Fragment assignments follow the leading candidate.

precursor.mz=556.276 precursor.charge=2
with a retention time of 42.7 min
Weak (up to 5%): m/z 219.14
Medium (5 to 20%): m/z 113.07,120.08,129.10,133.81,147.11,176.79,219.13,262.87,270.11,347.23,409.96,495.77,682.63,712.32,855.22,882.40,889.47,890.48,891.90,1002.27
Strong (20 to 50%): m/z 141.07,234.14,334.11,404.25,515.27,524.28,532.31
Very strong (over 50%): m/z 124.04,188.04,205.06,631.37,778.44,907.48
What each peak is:
- Imm-F, 120.08
- y1-H2O, 129.10
- b2-CH4SO, 141.07
- y1, 147.11
- b2, 205.06
- y2, 234.14
- b3-CH4SO, 270.11
- b3, 334.11
- y3, 347.23
- y4, 404.25
- precursor-CH4SO²⁺, 524.28
- y5, 532.31
- y6, 631.37
- y7, 778.44
- y8-H2O, 889.47
- y8, 907.48
Possible peptides:
- GM[Oxidation]EFVQGLSK: 99%
Share of listed intensity explained: 67% | Bonds covered: 8 of 9 | Protein: E3 ubiquitin-protein ligase RNF213 (RNF213, Q63HN8) | Protein positions: 4288-4297 | Organism: Homo sapiens | Observed mass: 1110.537 Da

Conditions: Species: Homo sapiens. Peptides were produced with trypsin as the protease. Fragmentation type: HCD.